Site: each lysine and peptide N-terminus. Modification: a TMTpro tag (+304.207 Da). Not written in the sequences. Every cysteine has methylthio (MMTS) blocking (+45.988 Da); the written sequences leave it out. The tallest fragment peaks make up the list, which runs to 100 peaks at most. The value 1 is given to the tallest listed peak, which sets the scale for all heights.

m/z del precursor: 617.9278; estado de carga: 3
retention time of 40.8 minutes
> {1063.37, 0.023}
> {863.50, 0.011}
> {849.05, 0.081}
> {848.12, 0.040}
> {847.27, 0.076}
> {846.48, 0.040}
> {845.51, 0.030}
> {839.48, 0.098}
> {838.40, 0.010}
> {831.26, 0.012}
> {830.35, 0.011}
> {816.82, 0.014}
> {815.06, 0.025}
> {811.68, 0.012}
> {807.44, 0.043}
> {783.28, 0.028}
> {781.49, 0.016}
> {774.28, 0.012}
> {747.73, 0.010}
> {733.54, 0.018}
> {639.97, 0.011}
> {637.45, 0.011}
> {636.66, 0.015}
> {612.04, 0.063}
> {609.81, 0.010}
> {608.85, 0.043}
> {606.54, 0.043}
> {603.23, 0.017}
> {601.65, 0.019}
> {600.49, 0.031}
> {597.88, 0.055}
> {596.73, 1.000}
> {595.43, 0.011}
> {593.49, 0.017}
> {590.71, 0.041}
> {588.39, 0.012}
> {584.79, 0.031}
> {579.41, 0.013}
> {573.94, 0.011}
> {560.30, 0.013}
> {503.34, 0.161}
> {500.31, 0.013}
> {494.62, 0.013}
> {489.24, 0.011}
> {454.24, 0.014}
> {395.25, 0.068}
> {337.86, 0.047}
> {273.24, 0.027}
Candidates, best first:
* CM[Oxidation]MDTDDEVRDR (55%)
* CMM[Oxidation]DTDDEVRDR (45%)
From protein: Coatomer subunit gamma-2 (COPG2, Q9UBF2) | Protein's organism: Homo sapiens
Labelled peaks under the best match:
mz,ion
337.86,y5 2+
395.25,y6 2+
503.34,y8 2+
612.04,p-H2O 3+
839.48,b11 2+
847.27,b4
848.12,b4 isotope
1063.37,b6

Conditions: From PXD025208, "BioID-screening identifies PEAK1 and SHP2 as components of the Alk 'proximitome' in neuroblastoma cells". Biological source: Homo sapiens. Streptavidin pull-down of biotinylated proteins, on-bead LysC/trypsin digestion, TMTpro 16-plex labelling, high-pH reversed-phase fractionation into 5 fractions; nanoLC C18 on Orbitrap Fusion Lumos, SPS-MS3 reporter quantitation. Sample details: strain: neuroblastoma cell line expressing inducible ALK-BirA*; material: cells; extract: streptavidin pull-down of biotinylated proteins. Protease: trypsin. Note that the data were acquired on Orbitrap Fusion Lumos with CID fragmentation. Expect fragment mass errors of up to 0.5 m/z.